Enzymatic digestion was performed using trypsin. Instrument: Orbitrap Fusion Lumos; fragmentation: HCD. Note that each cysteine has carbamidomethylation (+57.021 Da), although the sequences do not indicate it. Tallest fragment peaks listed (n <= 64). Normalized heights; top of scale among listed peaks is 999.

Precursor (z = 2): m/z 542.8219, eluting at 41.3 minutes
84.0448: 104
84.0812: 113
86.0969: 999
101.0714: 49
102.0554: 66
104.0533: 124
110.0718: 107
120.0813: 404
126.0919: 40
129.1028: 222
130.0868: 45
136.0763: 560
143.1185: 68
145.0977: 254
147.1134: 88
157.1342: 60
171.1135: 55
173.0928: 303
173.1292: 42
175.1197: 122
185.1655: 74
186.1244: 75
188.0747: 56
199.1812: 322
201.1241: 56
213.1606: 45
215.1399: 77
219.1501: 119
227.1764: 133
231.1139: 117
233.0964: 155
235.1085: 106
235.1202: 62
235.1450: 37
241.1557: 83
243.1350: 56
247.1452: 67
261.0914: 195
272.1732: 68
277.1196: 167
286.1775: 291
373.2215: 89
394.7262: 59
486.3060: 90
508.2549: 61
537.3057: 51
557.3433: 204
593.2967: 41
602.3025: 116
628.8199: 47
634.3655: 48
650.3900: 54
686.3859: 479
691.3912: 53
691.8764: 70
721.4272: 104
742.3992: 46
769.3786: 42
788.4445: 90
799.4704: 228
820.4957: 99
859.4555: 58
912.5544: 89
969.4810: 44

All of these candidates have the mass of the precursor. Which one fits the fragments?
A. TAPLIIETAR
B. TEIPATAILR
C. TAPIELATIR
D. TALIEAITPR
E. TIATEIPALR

D - TALIEAITPR.

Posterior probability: 99%
Peaks accounted for: 84.0448 imm. E-H2O, 86.0969 imm. L/I, 102.0554 imm. E, 145.0977 a2+, 173.0928 b2+, 175.1197 y1+, 272.1732 y2+, 286.1775 b3+, 373.2215 y3+, 486.3060 y4+, 557.3433 y5+, 686.3859 y6+, 799.4704 y7+, 912.5544 y8+